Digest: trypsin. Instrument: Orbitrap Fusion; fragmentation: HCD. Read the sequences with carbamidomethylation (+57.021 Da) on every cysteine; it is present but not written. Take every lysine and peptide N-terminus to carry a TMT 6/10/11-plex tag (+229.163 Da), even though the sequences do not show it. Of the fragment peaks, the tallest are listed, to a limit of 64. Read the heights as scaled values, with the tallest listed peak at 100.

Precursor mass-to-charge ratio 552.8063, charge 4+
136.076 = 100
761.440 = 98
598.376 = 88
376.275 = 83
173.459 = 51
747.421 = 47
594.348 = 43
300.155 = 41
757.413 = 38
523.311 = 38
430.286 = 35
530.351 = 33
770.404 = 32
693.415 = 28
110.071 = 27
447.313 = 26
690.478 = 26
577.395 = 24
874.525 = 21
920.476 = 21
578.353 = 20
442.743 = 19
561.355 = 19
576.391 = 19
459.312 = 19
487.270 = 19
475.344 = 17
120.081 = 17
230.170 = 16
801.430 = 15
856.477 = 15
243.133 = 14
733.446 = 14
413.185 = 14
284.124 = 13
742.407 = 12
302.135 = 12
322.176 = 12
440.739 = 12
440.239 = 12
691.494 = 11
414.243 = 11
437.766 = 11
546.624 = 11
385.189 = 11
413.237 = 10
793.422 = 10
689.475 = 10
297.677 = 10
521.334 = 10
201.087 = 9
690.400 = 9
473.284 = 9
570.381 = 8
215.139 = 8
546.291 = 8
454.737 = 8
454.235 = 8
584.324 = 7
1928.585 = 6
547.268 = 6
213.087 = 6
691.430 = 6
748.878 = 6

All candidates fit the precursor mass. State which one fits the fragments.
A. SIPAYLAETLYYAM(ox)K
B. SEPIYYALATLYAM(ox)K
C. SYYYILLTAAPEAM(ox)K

A
Tally of matched b and y ions: 10 for A, 5 for B and 4 for C.

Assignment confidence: 0.99
Matched peaks:
136.08  immonium Y
201.09  int. AE
215.14  int. TL
230.17  intact tag
284.12  int. AET-H2O
297.68  y3^2
302.14  int. AET
376.28  y1
430.29  b2
459.31  y2-CH4SO
523.31  y2
530.35  y3-CH4SO
570.38  a4
594.35  y3
598.38  b4
693.42  y4-CH4SO
733.45  a5
757.41  y4
761.44  b5
856.48  y5-CH4SO
874.53  b6
920.48  y5
Likely co-fragmented peptide: QEPWHGENAK (3+), giving y2 447.31, b2 487.27, y3 561.36, b3 584.32, y4 690.40, y5 747.42, b4 770.40